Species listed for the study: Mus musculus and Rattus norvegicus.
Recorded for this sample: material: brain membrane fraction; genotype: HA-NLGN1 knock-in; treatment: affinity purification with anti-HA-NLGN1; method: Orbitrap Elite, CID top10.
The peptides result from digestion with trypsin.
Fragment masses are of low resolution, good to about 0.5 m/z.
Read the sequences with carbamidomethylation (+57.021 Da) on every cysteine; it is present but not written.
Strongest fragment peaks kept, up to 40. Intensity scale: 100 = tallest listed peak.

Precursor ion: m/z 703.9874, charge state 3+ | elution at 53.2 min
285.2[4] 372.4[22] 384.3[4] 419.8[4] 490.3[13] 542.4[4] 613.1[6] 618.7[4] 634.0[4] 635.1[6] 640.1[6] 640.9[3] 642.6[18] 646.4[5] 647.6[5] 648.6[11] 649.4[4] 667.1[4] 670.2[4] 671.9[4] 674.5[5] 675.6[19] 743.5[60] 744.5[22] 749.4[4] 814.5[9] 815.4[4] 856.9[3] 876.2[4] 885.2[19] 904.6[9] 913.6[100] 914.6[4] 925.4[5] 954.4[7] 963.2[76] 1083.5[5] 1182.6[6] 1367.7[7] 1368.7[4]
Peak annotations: 913.6 -> y18^2+, 963.2 -> y19^2+, 743.5 -> y7, 744.5 -> y7 M+1, 372.4 -> y7^2+, 885.2 -> y17^2+, 675.6 -> b14-18^2+, 642.6 -> y12^2+, 490.3 -> y4, 648.6 -> b13^2+, 814.5 -> y8, 904.6 -> y18-18^2+, 1367.7 -> b14, 646.4 -> y6, 749.4 -> y14^2+, 815.4 -> y8 M+1, 1368.7 -> b14 M+1, 285.2 -> b3, 634.0 -> y12-18^2+
Sequences that fit:
1) GQVGGDVNVEMDAAPGVDLSR with an aluminium ion in place of three protons (+23.958 Da) (unlocalised) | 0.90
Observed mass: 2108.940 Da